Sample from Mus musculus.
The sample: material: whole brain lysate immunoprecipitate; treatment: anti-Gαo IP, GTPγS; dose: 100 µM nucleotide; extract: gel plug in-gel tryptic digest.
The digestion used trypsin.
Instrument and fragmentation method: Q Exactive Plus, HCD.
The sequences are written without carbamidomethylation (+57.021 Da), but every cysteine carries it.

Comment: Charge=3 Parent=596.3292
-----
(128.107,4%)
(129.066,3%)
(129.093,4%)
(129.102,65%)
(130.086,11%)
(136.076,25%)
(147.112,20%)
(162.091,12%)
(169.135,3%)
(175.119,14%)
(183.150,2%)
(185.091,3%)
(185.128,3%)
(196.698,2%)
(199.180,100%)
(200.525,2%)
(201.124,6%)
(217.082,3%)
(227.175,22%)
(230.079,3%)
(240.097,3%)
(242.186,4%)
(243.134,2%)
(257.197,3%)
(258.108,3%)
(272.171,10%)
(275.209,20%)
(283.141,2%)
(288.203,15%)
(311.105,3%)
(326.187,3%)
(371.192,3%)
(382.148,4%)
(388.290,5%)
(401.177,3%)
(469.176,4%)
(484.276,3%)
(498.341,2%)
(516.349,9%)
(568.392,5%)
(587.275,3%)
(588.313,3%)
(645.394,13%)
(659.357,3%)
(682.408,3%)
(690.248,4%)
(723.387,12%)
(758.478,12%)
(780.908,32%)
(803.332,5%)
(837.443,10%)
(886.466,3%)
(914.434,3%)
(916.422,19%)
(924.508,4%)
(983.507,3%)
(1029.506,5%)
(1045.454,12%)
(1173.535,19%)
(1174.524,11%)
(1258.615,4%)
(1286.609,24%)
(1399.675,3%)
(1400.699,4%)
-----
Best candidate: LIDERECLLEQIKK [0.99]
Modifications: only the fixed ones; Molecular formula: C77H135N21O25S; Precursor error: -0.1 ppm; Bonds covered: 10 of 13; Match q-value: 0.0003; Precursor neutral mass: 1785.966 Da; Order taken from the database: E4-C7
Fragment ions: [(129.102, "y1-H2O"), (130.086, "y1-NH3"), (147.112, "y1"), (199.180, "a2"), (227.175, "b2"), (240.097, "internal EQ-H2O"), (242.186, "internal IK"), (243.134, "internal LE"), (257.197, "y2-H2O"), (258.108, "internal EQ"), (275.209, "y2"), (371.192, "internal LEQ"), (388.290, "y3"), (401.177, "internal DER"), (484.276, "internal LLEQ"), (498.341, "y4-H2O"), (516.349, "y4"), (645.394, "y5"), (723.387, "y11^2"), (758.478, "y6"), (780.908, "y12^2"), (837.443, "y13^2"), (916.422, "b7"), (1029.506, "b8"), (1399.675, "b11")]